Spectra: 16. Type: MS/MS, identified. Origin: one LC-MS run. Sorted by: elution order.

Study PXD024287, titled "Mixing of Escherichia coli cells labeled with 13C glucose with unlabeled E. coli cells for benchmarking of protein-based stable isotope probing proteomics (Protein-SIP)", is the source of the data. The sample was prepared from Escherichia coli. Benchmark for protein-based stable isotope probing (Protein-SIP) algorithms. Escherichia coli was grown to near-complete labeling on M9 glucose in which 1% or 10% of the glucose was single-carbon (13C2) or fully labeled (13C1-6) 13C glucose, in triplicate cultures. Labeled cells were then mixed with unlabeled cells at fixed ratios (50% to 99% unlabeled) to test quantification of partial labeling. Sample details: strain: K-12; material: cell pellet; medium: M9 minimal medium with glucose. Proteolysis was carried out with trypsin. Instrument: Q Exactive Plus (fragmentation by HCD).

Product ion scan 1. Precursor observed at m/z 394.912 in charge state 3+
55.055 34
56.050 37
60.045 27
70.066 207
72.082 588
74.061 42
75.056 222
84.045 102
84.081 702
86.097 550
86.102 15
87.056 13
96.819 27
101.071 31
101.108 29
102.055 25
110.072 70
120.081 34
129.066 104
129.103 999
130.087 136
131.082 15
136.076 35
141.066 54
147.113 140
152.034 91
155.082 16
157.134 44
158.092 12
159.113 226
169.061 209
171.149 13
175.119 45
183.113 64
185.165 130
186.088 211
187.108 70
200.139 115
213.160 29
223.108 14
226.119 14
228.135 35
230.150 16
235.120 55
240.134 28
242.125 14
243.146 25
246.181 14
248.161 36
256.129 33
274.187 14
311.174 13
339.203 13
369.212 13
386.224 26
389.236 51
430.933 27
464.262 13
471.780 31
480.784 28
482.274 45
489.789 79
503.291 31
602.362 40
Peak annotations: {"147.113": "y1 +K", "74.061": "y1++", "246.181": "y2 +V", "602.362": "y5 +DLQ", "129.103": "y1-H2O", "130.087": "y1-NH3", "339.203": "b3-NH3", "101.108": "a1", "389.236": "precursor-NH3+++", "70.066": "Imm-P", "72.082": "Imm-V", "84.045": "Imm-Q-NH3", "84.081": "Imm-K-NH3", "86.097": "Imm-L/I", "87.056": "Imm-N", "101.071": "Imm-Q"}
Best hit: KLNKPDLQVK
ID confidence: fairly confident, 85%
Matched intensity: 59%
Neutral mass: 1181.714 Da
Stretches of unproven order: K1-P5, D6-Q8

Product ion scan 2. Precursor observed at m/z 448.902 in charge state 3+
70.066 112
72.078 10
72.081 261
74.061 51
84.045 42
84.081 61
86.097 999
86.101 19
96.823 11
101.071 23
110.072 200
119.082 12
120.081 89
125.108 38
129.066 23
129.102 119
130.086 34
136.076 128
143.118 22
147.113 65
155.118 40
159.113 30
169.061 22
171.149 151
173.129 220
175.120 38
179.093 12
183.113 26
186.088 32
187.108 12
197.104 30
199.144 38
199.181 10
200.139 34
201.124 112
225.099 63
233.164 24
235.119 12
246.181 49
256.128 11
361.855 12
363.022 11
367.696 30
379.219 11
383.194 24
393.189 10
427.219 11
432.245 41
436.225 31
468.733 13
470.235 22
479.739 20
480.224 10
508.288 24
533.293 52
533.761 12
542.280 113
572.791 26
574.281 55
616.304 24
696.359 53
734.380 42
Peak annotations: {"175.120": "y1 +R", "508.288": "y4 +YIG", "734.380": "y6 +PE", "367.696": "y6++", "436.225": "y7++ +H", "479.739": "y8++ +S", "572.791": "y10++ +SV", "616.304": "y11++ +S", "201.124": "b2 +LS", "427.219": "y7-H2O++", "183.113": "b2-H2O", "173.129": "a2", "159.113": "internal SV-CO", "187.108": "internal SV", "197.104": "internal SH-CO", "225.099": "internal SH", "235.119": "internal HP", "70.066": "Imm-P", "72.081": "Imm-V", "84.045": "Imm-E-H2O", "86.097": "Imm-L/I", "110.072": "Imm-H", "136.076": "Imm-Y"}
Best hit: LSSVSHPEYIGR
ID confidence: confident, 99%
Matched intensity: 63%
Neutral mass: 1343.684 Da
Stretches of unproven order: S3-V4, P7-E8, Y9-G11

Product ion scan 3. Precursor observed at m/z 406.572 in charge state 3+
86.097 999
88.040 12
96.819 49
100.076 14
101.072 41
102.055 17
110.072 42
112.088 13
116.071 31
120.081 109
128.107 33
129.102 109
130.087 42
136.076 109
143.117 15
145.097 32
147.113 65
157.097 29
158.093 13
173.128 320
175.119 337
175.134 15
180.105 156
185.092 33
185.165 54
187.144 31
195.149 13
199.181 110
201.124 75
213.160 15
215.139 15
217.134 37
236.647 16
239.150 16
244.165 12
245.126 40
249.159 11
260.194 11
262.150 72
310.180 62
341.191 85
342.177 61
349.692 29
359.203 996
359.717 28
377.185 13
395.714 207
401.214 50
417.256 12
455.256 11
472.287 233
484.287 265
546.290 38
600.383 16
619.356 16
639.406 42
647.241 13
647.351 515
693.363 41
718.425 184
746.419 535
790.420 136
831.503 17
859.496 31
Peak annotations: {"175.119": "y1 +R", "262.150": "y2 +S", "359.203": "y3 +P", "180.105": "y3++", "472.287": "y4 +I", "236.647": "y4++", "484.287": "b4", "647.351": "b5 +Y", "746.419": "b6 +V", "859.496": "b7 +I", "158.093": "y1-NH3", "245.126": "y2-NH3", "341.191": "y3-H2O", "342.177": "y3-NH3", "455.256": "y4-NH3", "239.150": "b2-NH3", "120.081": "b2-NH3++", "619.356": "a5", "718.425": "a6", "831.503": "a7", "157.097": "internal PS-CO", "185.092": "internal PS", "185.165": "internal VI-CO", "213.160": "internal VI", "86.097": "Imm-L/I", "88.040": "Imm-D", "112.088": "Imm-R-NH3", "136.076": "Imm-Y"}
Best hit: VRLDYVIPSR
ID confidence: confident, 99%
Matched intensity: 73%
Neutral mass: 1216.694 Da
Stretches of unproven order: V1-D4

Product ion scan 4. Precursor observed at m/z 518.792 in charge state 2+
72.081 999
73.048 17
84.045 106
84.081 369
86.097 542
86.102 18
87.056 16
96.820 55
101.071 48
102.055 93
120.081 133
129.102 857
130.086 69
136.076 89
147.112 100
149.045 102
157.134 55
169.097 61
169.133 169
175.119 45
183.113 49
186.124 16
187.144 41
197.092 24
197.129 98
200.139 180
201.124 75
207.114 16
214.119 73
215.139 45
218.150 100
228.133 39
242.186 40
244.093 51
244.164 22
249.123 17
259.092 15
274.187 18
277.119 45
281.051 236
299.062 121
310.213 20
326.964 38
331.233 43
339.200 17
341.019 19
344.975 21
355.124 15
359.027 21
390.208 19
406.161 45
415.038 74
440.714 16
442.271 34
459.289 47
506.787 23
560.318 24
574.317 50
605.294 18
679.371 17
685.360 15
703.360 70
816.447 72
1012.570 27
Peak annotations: {"147.112": "y1 +K", "218.150": "y2 +A", "331.233": "y3 +L", "459.289": "y4 +Q", "200.139": "b2 +KA", "129.102": "y1-H2O", "130.086": "y1-NH3", "201.124": "y2-NH3", "183.113": "b2-NH3", "84.045": "Imm-Q-NH3", "84.081": "Imm-K-NH3", "86.097": "Imm-L/I", "101.071": "Imm-Q", "136.076": "Imm-Y"}
Best hit: KASYQQLAK
ID confidence: confident, 99%
Matched intensity: 45%
Neutral mass: 1035.569 Da
Stretches of unproven order: K1-A2, S3-Q5

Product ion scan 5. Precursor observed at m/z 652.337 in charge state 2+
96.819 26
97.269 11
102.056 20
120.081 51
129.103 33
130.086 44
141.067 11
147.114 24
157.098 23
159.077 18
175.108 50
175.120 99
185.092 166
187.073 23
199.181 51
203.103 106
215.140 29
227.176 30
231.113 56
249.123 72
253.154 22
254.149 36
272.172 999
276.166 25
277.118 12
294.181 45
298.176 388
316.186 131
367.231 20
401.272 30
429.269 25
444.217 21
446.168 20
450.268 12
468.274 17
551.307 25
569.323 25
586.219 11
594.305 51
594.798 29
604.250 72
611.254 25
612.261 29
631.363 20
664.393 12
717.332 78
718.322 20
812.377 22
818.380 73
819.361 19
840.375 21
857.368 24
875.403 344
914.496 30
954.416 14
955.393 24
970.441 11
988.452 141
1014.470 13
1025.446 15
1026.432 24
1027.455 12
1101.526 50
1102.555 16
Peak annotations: {"175.120": "y1 +R", "272.172": "y2 +P", "444.217": "y4 +GD", "604.250": "y5 +C[+57.0215]", "717.332": "y6 +L", "818.380": "y7 +T", "875.403": "y8 +G", "203.103": "b2 +TT", "316.186": "b3 +L", "429.269": "b4 +L", "185.092": "b2-H2O", "298.176": "b3-H2O", "569.323": "b6-H2O", "175.108": "a2", "401.272": "a4", "141.067": "internal GT-H2O", "159.077": "internal GT", "199.181": "internal LL-CO", "215.140": "internal TL", "227.176": "internal LL", "446.168": "internal LC[+57.0215]GD"}
Best hit: TTLLGTLC[+57.0215]GDPR
ID confidence: confident, 99%
Matched intensity: 69%
Neutral mass: 1302.659 Da
Stretches of unproven order: G9-D10

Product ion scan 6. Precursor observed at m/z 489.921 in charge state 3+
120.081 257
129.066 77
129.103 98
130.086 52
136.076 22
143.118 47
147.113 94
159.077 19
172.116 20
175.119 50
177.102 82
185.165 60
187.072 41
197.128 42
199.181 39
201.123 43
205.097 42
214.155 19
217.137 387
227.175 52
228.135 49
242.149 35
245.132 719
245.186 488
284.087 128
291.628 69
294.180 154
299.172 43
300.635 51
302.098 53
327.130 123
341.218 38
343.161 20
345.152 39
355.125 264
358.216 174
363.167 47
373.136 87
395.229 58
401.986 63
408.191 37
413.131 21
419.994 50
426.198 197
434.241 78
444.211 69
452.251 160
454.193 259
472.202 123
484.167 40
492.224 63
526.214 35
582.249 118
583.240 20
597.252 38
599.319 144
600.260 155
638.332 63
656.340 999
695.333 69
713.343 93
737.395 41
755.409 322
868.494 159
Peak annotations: {"147.113": "y1 +K", "294.180": "y2 +F", "395.229": "y3 +T", "452.251": "y4 +G", "599.319": "y5 +F", "656.340": "y6 +G", "755.409": "y7 +V", "868.494": "y8 +L", "187.072": "b2 +EG", "302.098": "b3 +D", "373.136": "b4 +A", "472.202": "b5 +V", "600.260": "b6 +Q", "713.343": "b7 +L", "129.103": "y1-H2O", "130.086": "y1-NH3", "434.241": "y4-H2O", "638.332": "y6-H2O", "737.395": "y7-H2O", "284.087": "b3-H2O", "355.125": "b4-H2O", "454.193": "b5-H2O", "582.249": "b6-H2O", "583.240": "b6-NH3", "695.333": "b7-H2O", "159.077": "a2", "444.211": "a5", "177.102": "internal GF-CO", "205.097": "internal GF", "214.155": "internal QL-CO", "228.135": "internal VQ", "242.149": "internal QL", "299.172": "internal AVQ", "341.218": "internal VQL", "343.161": "internal GDAV", "363.167": "internal GFGT", "120.081": "Imm-F"}
Best hit: EGDAVQLVGFGTFK
ID confidence: confident, 99%
Matched intensity: 60%
Neutral mass: 1466.741 Da
Stretches of unproven order: E1-G2

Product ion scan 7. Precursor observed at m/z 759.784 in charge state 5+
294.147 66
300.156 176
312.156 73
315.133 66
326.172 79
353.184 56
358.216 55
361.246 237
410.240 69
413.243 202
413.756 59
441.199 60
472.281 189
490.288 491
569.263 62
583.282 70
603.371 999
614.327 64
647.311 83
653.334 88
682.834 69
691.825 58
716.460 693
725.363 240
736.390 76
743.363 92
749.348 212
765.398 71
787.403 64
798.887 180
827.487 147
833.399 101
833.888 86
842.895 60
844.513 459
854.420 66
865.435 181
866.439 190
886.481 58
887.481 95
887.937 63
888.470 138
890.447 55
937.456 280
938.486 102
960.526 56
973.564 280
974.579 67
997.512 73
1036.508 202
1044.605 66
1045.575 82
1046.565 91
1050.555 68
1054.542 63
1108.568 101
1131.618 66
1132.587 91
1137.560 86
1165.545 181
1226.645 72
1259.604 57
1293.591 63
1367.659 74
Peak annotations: {"361.246": "y3 +TIK", "490.288": "y4 +E", "603.371": "y5 +I", "716.460": "y6 +L", "844.513": "y7 +Q", "973.564": "y8 +E", "1044.605": "y9 +A", "1131.618": "y10 +S", "743.363": "b6", "691.825": "b12++", "749.348": "b13++ +D", "798.887": "b14++ +V", "472.281": "y4-H2O", "827.487": "y7-NH3", "413.756": "y7-H2O++", "312.156": "b3-H2O", "441.199": "b4-H2O", "569.263": "b5-H2O", "725.363": "b6-H2O", "1036.508": "b9-H2O", "1165.545": "b10-H2O", "583.282": "b10-H2O++", "1293.591": "b11-H2O", "647.311": "b11-H2O++", "682.834": "b12-H2O++", "833.399": "b15-H2O++", "833.888": "b15-NH3++", "1367.659": "b26-NH3++", "315.133": "internal QAD"}
Best hit: ESLEQRPDVEQADVSITEAHVTGTASAEQLIETIK
ID confidence: fairly confident, 90%
Matched intensity: 63%
Neutral mass: 3793.884 Da
Stretches of unproven order: E1-R6, P7-A12, S15-A25, T33-K35

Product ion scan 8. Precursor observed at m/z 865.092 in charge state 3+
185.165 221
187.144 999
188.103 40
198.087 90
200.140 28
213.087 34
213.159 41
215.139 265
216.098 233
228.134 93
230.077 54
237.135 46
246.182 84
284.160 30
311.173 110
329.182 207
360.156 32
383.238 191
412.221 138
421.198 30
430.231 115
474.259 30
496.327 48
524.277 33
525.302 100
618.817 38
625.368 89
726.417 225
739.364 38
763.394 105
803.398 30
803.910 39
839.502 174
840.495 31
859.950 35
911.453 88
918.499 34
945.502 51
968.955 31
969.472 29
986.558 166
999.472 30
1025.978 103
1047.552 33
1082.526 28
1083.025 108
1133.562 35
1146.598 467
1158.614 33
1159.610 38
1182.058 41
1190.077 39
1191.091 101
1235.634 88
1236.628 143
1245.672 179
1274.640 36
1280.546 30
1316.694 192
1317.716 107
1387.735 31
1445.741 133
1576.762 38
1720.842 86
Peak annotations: {"246.182": "y2 +VK", "383.238": "y3 +H", "496.327": "y4 +L", "625.368": "y5 +E", "726.417": "y6 +T", "839.502": "y7 +L", "986.558": "y8 +F", "1146.598": "y9 +C[+57.0215]", "1245.672": "y10 +V", "1316.694": "y11 +A", "1445.741": "y12 +E", "1576.762": "y13 +M", "1720.842": "y15 +GS", "911.453": "y16++ +T", "968.955": "y17++ +D", "1025.978": "y18++ +N", "1082.526": "y19++ +L", "1190.077": "y21++ +NT", "215.139": "b2 +TI", "329.182": "b3 +N", "430.231": "b4 +T", "311.173": "b3-H2O", "412.221": "b4-H2O", "525.302": "b5-H2O", "999.472": "b10-H2O", "187.144": "a2", "188.103": "internal NT-CO", "198.087": "internal NT-H2O", "200.140": "internal IN-CO", "216.098": "internal NT", "228.134": "internal IN", "230.077": "internal ND", "237.135": "internal HV"}
Best hit: TINTLNDTGSMEAVC[+57.0215]FLTELHVK
ID confidence: confident, 99%
Matched intensity: 74%
Neutral mass: 2592.254 Da
Stretches of unproven order: T1-I2, G9-S10, V22-K23

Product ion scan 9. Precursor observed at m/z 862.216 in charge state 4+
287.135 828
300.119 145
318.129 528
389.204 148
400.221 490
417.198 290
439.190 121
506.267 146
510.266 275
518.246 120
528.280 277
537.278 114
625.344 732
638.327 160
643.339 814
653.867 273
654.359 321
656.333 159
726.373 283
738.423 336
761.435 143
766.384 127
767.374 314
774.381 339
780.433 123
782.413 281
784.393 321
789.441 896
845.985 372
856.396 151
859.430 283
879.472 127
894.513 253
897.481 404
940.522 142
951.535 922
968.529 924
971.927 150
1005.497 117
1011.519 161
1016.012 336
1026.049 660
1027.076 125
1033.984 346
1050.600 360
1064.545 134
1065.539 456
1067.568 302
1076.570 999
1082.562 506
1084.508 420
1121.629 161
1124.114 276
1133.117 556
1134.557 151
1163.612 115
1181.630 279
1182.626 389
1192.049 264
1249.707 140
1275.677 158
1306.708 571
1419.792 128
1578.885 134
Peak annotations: {"625.344": "y6", "738.423": "y7 +I", "894.513": "y9 +GV", "951.535": "y10 +G", "1050.600": "y11 +V", "1121.629": "y12 +A", "1249.707": "y14 +GA", "1306.708": "y15 +G", "653.867": "y15++", "1419.792": "y16 +L", "789.441": "y18++ +GT", "845.985": "y19++ +L", "968.529": "y22++ +GST", "1026.049": "y23++ +D", "1076.570": "y24++ +T", "1133.117": "y25++ +L", "1182.626": "y26++ +V", "287.135": "b3 +NTA", "400.221": "b4 +I", "528.280": "b6 +GA", "656.333": "b8 +GA", "784.393": "b10 +GA", "897.481": "b11 +L", "1011.519": "b13 +GG", "1082.562": "b14 +A", "1181.630": "b15 +V", "780.433": "y18-H2O++", "1067.568": "y24-H2O++", "1124.114": "y25-H2O++", "510.266": "b6-H2O", "638.327": "b8-H2O", "766.384": "b10-H2O", "767.374": "b10-NH3", "879.472": "b11-H2O", "1064.545": "b14-H2O", "1065.539": "b14-NH3", "1163.612": "b15-H2O"}
Best hit: NTAIGAGAGALGGAVLTDGSTLGTLGGAAVGGVIGHQVGK
ID confidence: confident, 98%
Matched intensity: 69%
Neutral mass: 3444.835 Da
Stretches of unproven order: N1-A3, G5-A6, G7-A8, G9-A10, G19-T21, G23-T24, G27-A28, G32-V33, G35-K40

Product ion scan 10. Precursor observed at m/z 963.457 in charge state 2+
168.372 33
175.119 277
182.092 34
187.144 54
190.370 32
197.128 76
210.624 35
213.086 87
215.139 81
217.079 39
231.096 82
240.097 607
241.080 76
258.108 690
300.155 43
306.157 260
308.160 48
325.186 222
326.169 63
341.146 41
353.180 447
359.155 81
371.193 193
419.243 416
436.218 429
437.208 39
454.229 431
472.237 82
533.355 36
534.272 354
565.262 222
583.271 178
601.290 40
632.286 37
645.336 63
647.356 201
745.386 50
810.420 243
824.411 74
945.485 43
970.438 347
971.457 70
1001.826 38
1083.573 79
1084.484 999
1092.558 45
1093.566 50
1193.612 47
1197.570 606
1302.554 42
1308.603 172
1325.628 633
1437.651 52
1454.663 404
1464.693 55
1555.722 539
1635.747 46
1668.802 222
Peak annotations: {"175.119": "y1 +R", "306.157": "y2 +M", "419.243": "y3 +L", "534.272": "y4 +D", "647.356": "y5 +L", "810.420": "y6 +Y", "970.438": "y7 +C[+57.0215]", "1084.484": "y8 +N", "1197.570": "y9 +L", "1325.628": "y10 +Q", "1454.663": "y11 +E", "1555.722": "y12 +T", "1668.802": "y13 +L", "258.108": "b2 +EQ", "371.193": "b3 +L", "472.237": "b4 +T", "601.290": "b5 +E", "1308.603": "y10-NH3", "1437.651": "y11-NH3", "240.097": "b2-H2O", "241.080": "b2-NH3", "353.180": "b3-H2O", "454.229": "b4-H2O", "583.271": "b5-H2O", "824.411": "b7-H2O", "187.144": "internal LT-CO", "197.128": "internal LT-H2O", "213.086": "internal TE-H2O", "215.139": "internal LT", "231.096": "internal TE", "341.146": "internal TEQ-H2O", "359.155": "internal TEQ"}
Best hit: EQLTEQLNC[+57.0215]YLDLMR
ID confidence: confident, 99%
Matched intensity: 82%
Neutral mass: 1924.899 Da
Stretches of unproven order: E1-Q2

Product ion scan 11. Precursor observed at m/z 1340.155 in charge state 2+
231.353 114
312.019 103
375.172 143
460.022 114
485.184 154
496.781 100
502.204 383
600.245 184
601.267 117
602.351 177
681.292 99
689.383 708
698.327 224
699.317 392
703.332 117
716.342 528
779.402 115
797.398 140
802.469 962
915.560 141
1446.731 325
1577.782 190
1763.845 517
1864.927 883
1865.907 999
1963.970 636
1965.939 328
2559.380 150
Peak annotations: {"602.351": "y6", "689.383": "y7 +S", "802.469": "y8 +L", "915.560": "y9 +I", "1446.731": "y13", "1577.782": "y14 +M", "1763.845": "y16 +GE", "1864.927": "y17 +T", "1963.970": "y18 +V", "375.172": "b3 +TIC[+57.0215]", "716.342": "b7", "600.245": "b6-NH3", "698.327": "b7-H2O", "699.317": "b7-NH3", "797.398": "b8-H2O"}
Best hit: TIC[+57.0215]AGNVVTGEMC[+57.0215]EELILSGADIVK
ID confidence: fairly confident, 90%
Matched intensity: 68%
Neutral mass: 2678.295 Da
Stretches of unproven order: T1-C3, A4-V7, G10-E11, C13-L16, G20-K25

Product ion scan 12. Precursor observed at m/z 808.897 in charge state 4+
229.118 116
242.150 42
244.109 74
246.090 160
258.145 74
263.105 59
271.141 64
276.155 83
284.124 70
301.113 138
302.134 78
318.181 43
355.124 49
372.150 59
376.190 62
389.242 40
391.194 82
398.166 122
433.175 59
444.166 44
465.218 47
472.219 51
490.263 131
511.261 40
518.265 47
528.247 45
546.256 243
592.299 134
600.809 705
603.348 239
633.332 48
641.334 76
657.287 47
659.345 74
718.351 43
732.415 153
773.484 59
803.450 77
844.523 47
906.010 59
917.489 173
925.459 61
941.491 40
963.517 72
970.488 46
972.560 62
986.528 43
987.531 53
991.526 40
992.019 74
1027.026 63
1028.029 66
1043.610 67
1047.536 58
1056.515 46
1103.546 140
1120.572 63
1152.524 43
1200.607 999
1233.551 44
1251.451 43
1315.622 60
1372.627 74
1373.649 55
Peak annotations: {"276.155": "y2 +EK", "389.242": "y3 +I", "732.415": "y6 +ETL", "803.450": "y7 +A", "917.489": "y8 +N", "1103.546": "y10 +GE", "1200.607": "y11 +P", "600.809": "y11++", "302.134": "b3 +TAE", "433.175": "b4 +M", "546.256": "b5 +L", "659.345": "b6 +L", "1315.622": "b12", "1372.627": "b13 +G", "258.145": "y2-H2O", "592.299": "y11-NH3++", "284.124": "b3-H2O", "528.247": "b5-H2O", "641.334": "b6-H2O", "518.265": "a5", "229.118": "internal ID", "244.109": "internal GW", "263.105": "internal DF", "271.141": "internal NVG", "301.113": "internal GEN", "372.150": "internal QEN", "398.166": "internal PGEN", "472.219": "internal GWID"}
Best hit: TAEMLLGEQENVGWIDFVPGENAETLIEK
ID confidence: fairly confident, 90%
Matched intensity: 64%
Neutral mass: 3231.559 Da
Stretches of unproven order: T1-E3, G7-V12, W14-V18, G20-E21, E24-L26, E28-K29

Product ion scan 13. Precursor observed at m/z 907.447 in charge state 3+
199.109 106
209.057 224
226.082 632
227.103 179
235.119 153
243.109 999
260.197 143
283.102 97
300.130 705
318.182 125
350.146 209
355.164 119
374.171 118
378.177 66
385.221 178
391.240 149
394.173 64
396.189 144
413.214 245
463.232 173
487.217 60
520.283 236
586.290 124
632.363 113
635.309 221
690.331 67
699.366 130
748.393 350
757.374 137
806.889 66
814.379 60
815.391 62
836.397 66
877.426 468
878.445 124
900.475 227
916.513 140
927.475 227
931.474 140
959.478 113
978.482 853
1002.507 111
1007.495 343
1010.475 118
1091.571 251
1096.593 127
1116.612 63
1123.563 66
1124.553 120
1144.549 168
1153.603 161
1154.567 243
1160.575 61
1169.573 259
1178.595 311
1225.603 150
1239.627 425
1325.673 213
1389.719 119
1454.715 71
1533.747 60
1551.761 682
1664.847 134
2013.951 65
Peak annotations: {"260.197": "y2 +LK", "391.240": "y3 +M", "520.283": "y4 +E", "635.309": "y5 +D", "748.393": "y6 +I", "877.426": "y7 +E", "978.482": "y8 +T", "1091.571": "y9 +L", "1178.595": "y10 +S", "1325.673": "y11 +F", "1454.715": "y12 +E", "1551.761": "y13 +P", "1664.847": "y14 +L", "1007.495": "y17++ +PHD", "1154.567": "y19++ +FF", "1239.627": "y21++ +GL", "243.109": "b2 +NQ", "300.130": "b3 +G", "413.214": "b4 +L", "1169.573": "b10", "815.391": "b14++", "1160.575": "y10-H2O", "1533.747": "y13-H2O", "226.082": "b2-NH3", "283.102": "b3-NH3", "396.189": "b4-NH3", "690.331": "b6-NH3", "806.889": "b14-NH3++", "385.221": "a4", "199.109": "internal PE-CO", "227.103": "internal PE", "235.119": "internal PH", "318.182": "internal GLF", "350.146": "internal PHD", "374.171": "internal PEF", "463.232": "internal PHDL"}
Best hit: NQGLFFPHDLPEFSLTEIDEMLK
ID confidence: confident, 99%
Matched intensity: 74%
Neutral mass: 2719.319 Da
Stretches of unproven order: N1-Q2, P7-D9, L22-K23

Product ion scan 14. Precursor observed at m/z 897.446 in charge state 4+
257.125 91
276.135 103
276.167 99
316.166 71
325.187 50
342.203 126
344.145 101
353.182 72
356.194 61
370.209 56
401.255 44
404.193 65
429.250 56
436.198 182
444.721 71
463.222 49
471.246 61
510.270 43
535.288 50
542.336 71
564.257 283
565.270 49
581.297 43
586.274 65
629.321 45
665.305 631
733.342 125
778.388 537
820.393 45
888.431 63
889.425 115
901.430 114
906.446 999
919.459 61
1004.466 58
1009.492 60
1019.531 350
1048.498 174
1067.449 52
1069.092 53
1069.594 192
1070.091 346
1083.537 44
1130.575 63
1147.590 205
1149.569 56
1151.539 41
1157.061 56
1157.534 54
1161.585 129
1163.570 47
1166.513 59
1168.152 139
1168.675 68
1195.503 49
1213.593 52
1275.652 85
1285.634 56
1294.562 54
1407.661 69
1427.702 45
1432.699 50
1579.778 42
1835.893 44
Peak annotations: {"276.167": "y2 +TR", "436.198": "y3 +C[+57.0215]", "564.257": "y4 +Q", "665.305": "y5 +T", "778.388": "y6 +L", "906.446": "y7 +Q", "1019.531": "y8 +I", "510.270": "y8++", "1147.590": "y9 +Q", "1275.652": "y10 +Q", "1157.061": "y19++", "1213.593": "y20++ +L", "342.203": "b3 +IEV", "471.246": "b4 +E", "586.274": "b5 +D", "733.342": "b6 +F", "901.430": "b8 +PA", "1048.498": "b9 +F", "1161.585": "b10 +I", "1009.492": "b18++", "888.431": "y7-H2O", "889.425": "y7-NH3", "444.721": "y7-H2O++", "629.321": "y10-H2O++", "257.125": "internal QQ", "276.135": "internal FQ", "316.166": "internal FPA", "344.145": "internal VED", "370.209": "internal QQI", "404.193": "internal FQQ", "429.250": "internal PAFI", "542.336": "internal PAFIL"}
Best hit: IEVEDFPAFILVDDKGNDFFQQIQLTQC[+57.0215]TR
ID confidence: confident, 99%
Matched intensity: 71%
Neutral mass: 3585.755 Da
Stretches of unproven order: I1-V3, P7-A8, V12-D18, T29-R30

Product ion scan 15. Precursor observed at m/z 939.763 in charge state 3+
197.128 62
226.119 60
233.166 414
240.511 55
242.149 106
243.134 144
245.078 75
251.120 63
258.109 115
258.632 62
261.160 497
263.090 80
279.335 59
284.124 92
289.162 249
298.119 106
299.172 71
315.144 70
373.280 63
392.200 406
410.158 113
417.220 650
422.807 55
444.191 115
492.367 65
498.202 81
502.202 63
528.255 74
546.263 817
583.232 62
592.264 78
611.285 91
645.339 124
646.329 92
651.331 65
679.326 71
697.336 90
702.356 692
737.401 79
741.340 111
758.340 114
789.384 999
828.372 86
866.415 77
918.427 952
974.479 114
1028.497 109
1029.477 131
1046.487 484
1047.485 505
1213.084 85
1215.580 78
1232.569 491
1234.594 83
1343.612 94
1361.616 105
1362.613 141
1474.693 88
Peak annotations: {"289.162": "y2 +NR", "417.220": "y4 +GA", "546.263": "y5 +E", "645.339": "y6 +V", "702.356": "y7 +G", "789.384": "y8 +S", "918.427": "y9 +E", "1046.487": "y10 +Q", "1232.569": "y11 +W", "1361.616": "y12 +E", "1474.693": "y13 +L", "261.160": "b2 +LF", "392.200": "b3 +M", "741.340": "b6 +MFA", "828.372": "b7 +S", "528.255": "y5-H2O", "1343.612": "y12-H2O", "233.166": "a2", "243.134": "internal LE", "258.109": "internal QE", "263.090": "internal MM", "284.124": "internal PAD", "315.144": "internal WQ", "410.158": "internal FMM", "444.191": "internal EWQ", "1047.485": "y10 isotope", "1362.613": "y12 isotope"}
Best hit: LFMMFASPADMTLEWQESGVEGANR
ID confidence: confident, 99%
Matched intensity: 78%
Neutral mass: 2816.267 Da
Stretches of unproven order: L1-F2, M4-A6, P8-T12, G22-A23, N24-R25

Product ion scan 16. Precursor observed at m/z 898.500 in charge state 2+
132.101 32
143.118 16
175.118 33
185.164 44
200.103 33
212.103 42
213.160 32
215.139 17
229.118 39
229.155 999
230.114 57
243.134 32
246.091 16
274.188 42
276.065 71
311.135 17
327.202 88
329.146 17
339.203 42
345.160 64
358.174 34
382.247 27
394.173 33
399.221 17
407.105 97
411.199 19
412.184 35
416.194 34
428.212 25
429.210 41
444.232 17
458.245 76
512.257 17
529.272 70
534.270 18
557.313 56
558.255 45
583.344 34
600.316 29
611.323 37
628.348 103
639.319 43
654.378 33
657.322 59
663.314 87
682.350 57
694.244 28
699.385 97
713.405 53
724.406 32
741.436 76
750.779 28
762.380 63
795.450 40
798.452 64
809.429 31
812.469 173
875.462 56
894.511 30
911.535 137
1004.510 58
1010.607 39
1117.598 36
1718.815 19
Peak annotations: {"132.101": "y1 +L", "229.155": "y2 +P", "213.160": "b2 +IV", "327.202": "b3 +N", "458.245": "b4 +M", "557.313": "b5 +V", "628.348": "b6 +A", "741.436": "b7 +L", "812.469": "b8 +A", "911.535": "b9 +V", "1010.607": "b10 +V", "339.203": "y3-H2O", "611.323": "b6-NH3", "724.406": "b7-NH3", "795.450": "b8-NH3", "894.511": "b9-NH3", "185.164": "a2", "200.103": "internal AQ", "212.103": "internal QT-H2O", "229.118": "internal VE", "230.114": "internal QT", "246.091": "internal NM", "311.135": "internal EAQ-H2O", "329.146": "internal EAQ", "345.160": "internal VNM", "358.174": "internal QTQ", "399.221": "internal AVVE", "416.194": "internal NMVA", "428.212": "internal VEAQ", "429.210": "internal AQTQ"}
Best hit: IVNMVALAVVEAQTQPL
ID confidence: confident, 99%
Matched intensity: 63%
Neutral mass: 1794.985 Da
Stretches of unproven order: I1-V2, E11-Q15